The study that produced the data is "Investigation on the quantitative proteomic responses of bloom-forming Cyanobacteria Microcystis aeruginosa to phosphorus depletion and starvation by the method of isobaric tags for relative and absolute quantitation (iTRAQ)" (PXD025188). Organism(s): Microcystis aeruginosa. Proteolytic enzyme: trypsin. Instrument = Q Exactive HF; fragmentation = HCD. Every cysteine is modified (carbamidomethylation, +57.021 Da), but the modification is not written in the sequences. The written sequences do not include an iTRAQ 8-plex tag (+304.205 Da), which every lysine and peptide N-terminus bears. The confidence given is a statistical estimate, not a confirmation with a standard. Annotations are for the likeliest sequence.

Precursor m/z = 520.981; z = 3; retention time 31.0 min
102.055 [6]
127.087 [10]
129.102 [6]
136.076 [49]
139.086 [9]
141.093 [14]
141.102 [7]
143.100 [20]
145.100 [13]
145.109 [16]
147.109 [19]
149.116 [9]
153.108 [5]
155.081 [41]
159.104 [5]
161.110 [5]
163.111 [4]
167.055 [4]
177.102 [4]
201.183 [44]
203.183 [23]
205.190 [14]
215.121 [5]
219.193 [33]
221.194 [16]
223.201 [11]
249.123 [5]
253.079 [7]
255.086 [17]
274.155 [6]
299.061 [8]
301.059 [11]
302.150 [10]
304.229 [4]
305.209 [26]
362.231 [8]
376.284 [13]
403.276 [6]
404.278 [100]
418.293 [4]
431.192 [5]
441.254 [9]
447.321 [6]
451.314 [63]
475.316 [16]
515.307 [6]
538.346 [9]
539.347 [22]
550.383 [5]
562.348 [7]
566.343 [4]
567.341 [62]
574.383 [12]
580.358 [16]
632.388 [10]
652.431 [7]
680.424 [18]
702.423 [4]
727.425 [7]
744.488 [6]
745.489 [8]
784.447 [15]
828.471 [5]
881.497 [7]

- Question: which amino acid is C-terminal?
  K (lysine).

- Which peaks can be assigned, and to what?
  - 102.06: imm E
- 127.09: internal PG-CO
- 136.08: imm Y
- 155.08: internal PG
- 302.15: internal PGF
- 305.21: tag ion
- 376.28: a1
- 404.28: b1
- 431.19: internal PGFE
- 441.25: y5^2+
- 451.31: y1
- 515.31: parent-NH3^3+
- 539.35: a2
- 562.35: y2-H2O
- 567.34: b2
- 580.36: y2
- 652.43: a3
- 680.42: b3
- 727.43: y3
- 784.45: y4
- 881.50: y5

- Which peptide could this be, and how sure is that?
  VYLPGFEK [99%]

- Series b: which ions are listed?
  b1, b2 and b3.

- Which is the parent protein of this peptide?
  Anion-transporting ATPase (MAE_22010, B0JG18), residues 303 to 310.

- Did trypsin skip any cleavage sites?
  It has none.

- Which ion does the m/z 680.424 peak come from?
  That's b3 at m/z 680.424, in other words the first 3 residues (VYL), charge 1+.